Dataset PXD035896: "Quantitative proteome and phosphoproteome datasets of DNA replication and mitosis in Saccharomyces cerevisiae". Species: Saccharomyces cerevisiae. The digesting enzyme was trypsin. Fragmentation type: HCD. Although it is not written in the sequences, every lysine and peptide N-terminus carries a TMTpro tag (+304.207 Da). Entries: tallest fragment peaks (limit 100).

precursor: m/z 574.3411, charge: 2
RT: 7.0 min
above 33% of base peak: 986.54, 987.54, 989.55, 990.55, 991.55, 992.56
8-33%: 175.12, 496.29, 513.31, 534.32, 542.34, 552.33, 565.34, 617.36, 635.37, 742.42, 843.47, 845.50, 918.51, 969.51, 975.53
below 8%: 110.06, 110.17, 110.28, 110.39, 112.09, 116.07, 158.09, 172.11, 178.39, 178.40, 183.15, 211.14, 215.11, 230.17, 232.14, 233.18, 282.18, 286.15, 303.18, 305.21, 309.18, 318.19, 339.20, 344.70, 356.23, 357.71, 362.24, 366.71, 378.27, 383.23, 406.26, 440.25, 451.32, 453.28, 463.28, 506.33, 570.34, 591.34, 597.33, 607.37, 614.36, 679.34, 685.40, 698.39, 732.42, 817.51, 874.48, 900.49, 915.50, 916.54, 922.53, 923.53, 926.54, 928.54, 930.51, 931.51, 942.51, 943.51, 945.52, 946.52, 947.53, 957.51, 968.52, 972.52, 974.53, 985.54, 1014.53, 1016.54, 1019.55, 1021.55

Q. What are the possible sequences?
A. TGATPIAGR
Chance of being right: 99%
Other contenders: none

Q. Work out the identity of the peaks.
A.
b4+: 635.37
y1+: 175.12
y8+: 742.42
y5+: 513.31
b4-H2O+: 617.36
b3+: 534.32
b6+: 845.50
y5-NH3+: 496.29
prec-H2O++: 565.34
y3-NH3+: 286.15
y1-NH3+: 158.09
b1+: 406.26
int(PIA): 282.18
whole tag: 305.21
y2-NH3+: 215.11
a6+: 817.51
b7+: 916.54
y3+: 303.18
y6+: 614.36
y2+: 232.14
y7+: 685.40
b2+: 463.28
a4+: 607.37
a1+: 378.27
b5+: 732.42
a3+: 506.33
imm(R-NH3): 112.09
y6-NH3+: 597.33
int(PIAG): 339.20
int(ATPI): 383.23

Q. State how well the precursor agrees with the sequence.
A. The mass error is -0.4 ppm, as the calculated m/z is 574.3414.

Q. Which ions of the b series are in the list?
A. b1, b2, b3, b4, b5, b6 and b7.

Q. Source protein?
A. Small ribosomal subunit protein uS2B (RPS0B, P46654), residues 93 to 101 (other genes whose proteins hold it: 1).